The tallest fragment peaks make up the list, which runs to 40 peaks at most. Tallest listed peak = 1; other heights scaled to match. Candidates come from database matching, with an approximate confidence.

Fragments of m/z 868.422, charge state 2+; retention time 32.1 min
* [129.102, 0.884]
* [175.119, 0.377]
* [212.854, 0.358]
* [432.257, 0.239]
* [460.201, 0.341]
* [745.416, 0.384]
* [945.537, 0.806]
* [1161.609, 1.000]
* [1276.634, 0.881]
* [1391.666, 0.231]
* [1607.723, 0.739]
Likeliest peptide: KSEDDSESIEALKER
Est. probability: 99%
Modified residues: none | Formula: C70H118N20O31 | Monoisotopic mass: 1734.8272 Da | Observed mass: 1734.829 Da
Identified fragments:
* 175.119 = y1
* 432.257 = y3
* 460.201 = b4
* 745.416 = y6
* 945.537 = y8
* 1161.609 = y10
* 1276.634 = y11
* 1391.666 = y12
* 1607.723 = y14

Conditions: Species of origin: Microbacterium sp. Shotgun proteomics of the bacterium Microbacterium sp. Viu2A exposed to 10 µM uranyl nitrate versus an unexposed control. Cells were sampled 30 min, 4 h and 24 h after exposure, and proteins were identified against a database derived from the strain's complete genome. Experimental condition: strain: Viu2A. The protease here was trypsin. What were the spectra measured on? Q Exactive HF.